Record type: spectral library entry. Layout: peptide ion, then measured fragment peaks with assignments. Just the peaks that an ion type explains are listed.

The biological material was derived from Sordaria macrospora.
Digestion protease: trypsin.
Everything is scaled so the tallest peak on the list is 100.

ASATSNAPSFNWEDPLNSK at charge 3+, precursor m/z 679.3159
```text
141.063 3 <b2-H2O>
145.097 1 <int. AT-CO>
147.113 4 <y1>
159.091 50 <imm(W)>
167.081 4 <int. PS-H2O>
173.092 1 <int. AT>
183.149 2 <int. PL-CO>
185.092 6 <int. PS>
202.082 4 <int. SN>
211.144 2 <int. PL>
212.103 9 <b3-H2O>
213.086 2 <int. DP>
216.134 1 <y2-H2O>
234.144 9 <y2>
242.114 1 <int. SAT-H2O>
260.125 2 <int. SAT>
262.119 3 <int. FN>
279.665 3 <y5(2+)>
301.127 2 <int. NW>
313.149 6 <b4-H2O>
316.130 1 <int. WE>
325.186 7 <int. PLN>
331.163 8 <b4>
348.187 19 <y3>
374.167 2 <int. ATSN>
400.182 5 <b5-H2O>
412.220 3 <int. PLNS>
446.205 14 <int. PSFN>
461.271 2 <y4>
514.225 6 <b6-H2O>
515.212 4 <b6-NH3>
532.229 5 <b6>
540.314 4 <y5-H2O>
541.303 2 <y5-NH3>
558.325 100 <y5>
585.260 5 <b7-H2O>
586.255 10 <b7-NH3>
603.275 10 <b7>
632.280 6 <int. PSFNW>
655.337 1 <y6-H2O>
673.352 32 <y6>
708.817 1 <y12-NH3(2+)>
717.326 2 <y12(2+)>
769.349 1 <b9-H2O>
770.341 2 <b9-NH3>
784.371 10 <y7-H2O>
802.393 38 <y7>
988.472 23 <y8>
1048.471 4 <b11>
1085.484 3 <y9-NH3>
1102.509 6 <y9>
1249.569 2 <y10>
1250.581 2 <y10+i>
1433.677 2 <y12>
```
Probability correct: 0.99

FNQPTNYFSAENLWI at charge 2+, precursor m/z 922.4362
```text
136.076 4 <imm(Y)>
159.092 100 <imm(W)>
200.139 5 <int. NL-CO>
201.087 3 <int. AE>
226.082 6 <int. EN-H2O>
228.134 3 <int. NL>
243.109 4 <int. NQ>
244.092 7 <int. EN>
262.119 15 <b2>
288.120 3 <int. SAE>
295.140 3 <int. PTN-H2O>
300.169 6 <y2-H2O>
313.150 7 <int. PTN>
315.129 7 <int. AEN>
318.181 37 <y2>
373.151 6 <b3-NH3>
390.176 16 <b3>
402.162 6 <int. SAEN>
414.213 6 <int. NLW>
428.214 3 <int. AENL>
476.215 9 <int. PTNY>
623.276 9 <int. PTNYF>
685.288 4 <b6-NH3>
710.315 3 <int. PTNYFS>
848.357 13 <b7-NH3>
865.380 13 <b7>
994.432 5 <b8-H2O>
995.435 5 <b8-NH3>
1012.443 9 <b8>
1081.472 3 <b9-H2O>
1082.453 3 <b9-NH3>
1099.473 3 <b9>
1152.499 3 <b10-H2O>
1153.488 3 <b10-NH3>
1170.515 4 <b10>
1282.522 4 <b11-NH3>
1299.550 5 <b11>
1396.567 3 <b12-NH3>
1413.599 7 <b12>
1508.671 2 <b13-H2O>
1509.651 5 <b13-NH3>
1526.713 9 <b13>
```
Probability correct: 0.99

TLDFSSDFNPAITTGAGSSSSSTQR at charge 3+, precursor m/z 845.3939
```text
175.120 6 <y1>
187.144 42 <a2>
197.129 2 <b2-H2O>
212.103 2 <int. NP>
215.139 21 <b2>
235.107 6 <int. FS>
242.113 5 <int. TTG-H2O>
260.124 2 <int. TTG>
262.118 2 <int. FN>
263.102 3 <int. DF>
282.181 3 <int. PAI>
283.139 2 <int. NPA>
303.175 4 <y2>
312.156 2 <b3-H2O>
330.165 28 <b3>
350.135 3 <int. DFS>
383.229 3 <int. PAIT>
396.223 2 <int. NPAI>
404.225 4 <y3>
437.167 2 <int. DFSS>
449.239 6 <a4>
459.223 3 <b4-H2O>
477.233 5 <b4>
491.259 10 <y4>
546.257 4 <b5-H2O>
564.266 4 <b5>
578.289 16 <y5>
665.322 28 <y6>
748.311 4 <b7-H2O>
752.353 36 <y7>
766.324 8 <b7>
821.367 3 <y8-H2O>
839.385 32 <y8>
878.392 8 <y9-H2O>
896.405 100 <y9>
913.392 4 <b8>
949.439 3 <y10-H2O>
950.422 2 <y10-NH3>
967.444 35 <y10>
999.446 2 <a9>
1006.459 9 <y11-H2O>
1009.425 6 <b9-H2O>
1010.417 13 <b9-NH3>
1024.460 90 <y11>
1027.437 41 <b9>
1107.500 10 <y12-H2O>
1124.486 13 <b10>
1125.507 38 <y12>
1160.509 3 <y23(2+)>
1177.512 5 <b11-H2O>
1178.505 11 <b11-NH3>
1195.527 32 <b11>
1208.552 11 <y13-H2O>
1226.556 62 <y13>
1291.577 4 <b12-NH3>
1308.605 9 <b12>
1339.643 17 <y14>
1392.626 2 <b13-NH3>
1489.708 4 <y16-H2O>
1507.737 7 <y16>
1549.710 2 <b15-H2O>
```
Probability correct: 0.99